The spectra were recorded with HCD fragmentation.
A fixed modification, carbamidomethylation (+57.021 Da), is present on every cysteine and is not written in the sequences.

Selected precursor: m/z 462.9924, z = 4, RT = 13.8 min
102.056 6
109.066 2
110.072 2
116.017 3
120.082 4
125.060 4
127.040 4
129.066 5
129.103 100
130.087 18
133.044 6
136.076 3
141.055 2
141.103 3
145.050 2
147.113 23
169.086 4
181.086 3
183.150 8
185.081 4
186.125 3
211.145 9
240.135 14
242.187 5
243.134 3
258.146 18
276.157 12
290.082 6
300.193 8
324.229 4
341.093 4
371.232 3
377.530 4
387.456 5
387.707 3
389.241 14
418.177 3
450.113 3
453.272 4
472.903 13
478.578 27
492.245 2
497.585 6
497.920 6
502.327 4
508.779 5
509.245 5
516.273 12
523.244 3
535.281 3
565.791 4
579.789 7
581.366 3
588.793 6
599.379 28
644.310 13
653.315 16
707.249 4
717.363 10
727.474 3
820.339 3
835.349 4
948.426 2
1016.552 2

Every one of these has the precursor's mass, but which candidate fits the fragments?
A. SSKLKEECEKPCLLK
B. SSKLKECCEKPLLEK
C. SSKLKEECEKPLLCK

Pick B, SSKLKECCEKPLLEK. The counts of b and y ions that match are 6 for A, 14 for B and 6 for C.

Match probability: 90%
Peaks accounted for:
y1-H2O: 129.103
y5: 599.379
y11(3+): 478.578
y1: 147.113
y2-H2O: 258.146
y1-NH3: 130.087
y10(2+): 653.315
y3: 389.241
y10-H2O(2+): 644.310
y2: 276.157
y12(3+): 516.273
y11(2+): 717.363
internal PL: 211.145
y5(2+): 300.193
internal PL-CO: 183.150
y9-H2O(2+): 579.789
immonium C(cam): 133.044
internal EC: 290.082
immonium E: 102.056
y9(2+): 588.793
internal KL: 242.187
y8(2+): 508.779
y12(4+): 387.456
internal PLLE: 453.272
y4: 502.327
internal PLL: 324.229
internal ECC: 450.113
y12(4+)+i: 387.707
y3-H2O: 371.232
y5-H2O: 581.366
internal KEC: 418.177
internal LE: 243.134
y6: 727.474
y8: 1016.552